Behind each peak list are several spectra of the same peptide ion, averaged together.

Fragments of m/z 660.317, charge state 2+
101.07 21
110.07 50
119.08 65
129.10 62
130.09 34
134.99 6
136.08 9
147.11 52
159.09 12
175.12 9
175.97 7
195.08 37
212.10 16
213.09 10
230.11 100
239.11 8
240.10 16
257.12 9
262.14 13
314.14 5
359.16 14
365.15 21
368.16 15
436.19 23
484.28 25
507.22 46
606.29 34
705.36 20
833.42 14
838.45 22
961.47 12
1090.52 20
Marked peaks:
  230.11 b2
  129.10 y1-H2O
  147.11 y1
  507.22 y5
  606.29 y6
  130.09 y1-NH3
  436.19 y4
  101.07 immonium Q
  365.15 y3
  1090.52 y10
  705.36 y7
  212.10 b2-H2O
  359.16 b3
  833.42 y8
  262.14 y2
  961.47 y9
  213.09 b2-NH3
  257.12 int(QQ)
Possible identities:
- TQEQQVVAACDK (99%)
Theoretical neutral mass: 1318.6187 Da | From protein: Transaldolase A (talA, P0A867) | Position in protein: 64-75 | Species: Escherichia coli

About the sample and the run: The specimen is from Escherichia coli. Fragmentation type: HCD.